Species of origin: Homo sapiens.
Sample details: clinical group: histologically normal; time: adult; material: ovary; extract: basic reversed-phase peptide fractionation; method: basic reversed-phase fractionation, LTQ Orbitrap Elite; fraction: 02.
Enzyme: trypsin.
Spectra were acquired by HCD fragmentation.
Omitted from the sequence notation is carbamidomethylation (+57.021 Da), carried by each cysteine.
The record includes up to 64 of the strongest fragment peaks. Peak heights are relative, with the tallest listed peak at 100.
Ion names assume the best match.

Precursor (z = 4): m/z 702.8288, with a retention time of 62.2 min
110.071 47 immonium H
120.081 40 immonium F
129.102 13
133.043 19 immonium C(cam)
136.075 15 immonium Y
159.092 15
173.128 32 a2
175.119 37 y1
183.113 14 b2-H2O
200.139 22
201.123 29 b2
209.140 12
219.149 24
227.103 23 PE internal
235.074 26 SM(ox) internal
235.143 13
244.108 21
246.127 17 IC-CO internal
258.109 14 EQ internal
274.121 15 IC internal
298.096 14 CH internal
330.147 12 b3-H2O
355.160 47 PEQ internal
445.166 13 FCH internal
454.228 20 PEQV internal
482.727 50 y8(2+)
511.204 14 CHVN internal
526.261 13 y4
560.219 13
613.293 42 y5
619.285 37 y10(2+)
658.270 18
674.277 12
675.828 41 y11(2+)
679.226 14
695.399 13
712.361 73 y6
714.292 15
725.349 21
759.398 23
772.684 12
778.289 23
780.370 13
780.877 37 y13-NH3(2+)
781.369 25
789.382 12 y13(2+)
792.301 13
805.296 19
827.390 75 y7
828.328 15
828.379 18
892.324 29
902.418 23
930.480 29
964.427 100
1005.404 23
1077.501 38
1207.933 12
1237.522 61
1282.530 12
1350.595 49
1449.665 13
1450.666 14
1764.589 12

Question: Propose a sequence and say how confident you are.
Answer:
1. ISM(ox)FCHVNPEQVICIHDVSSTYR	very strong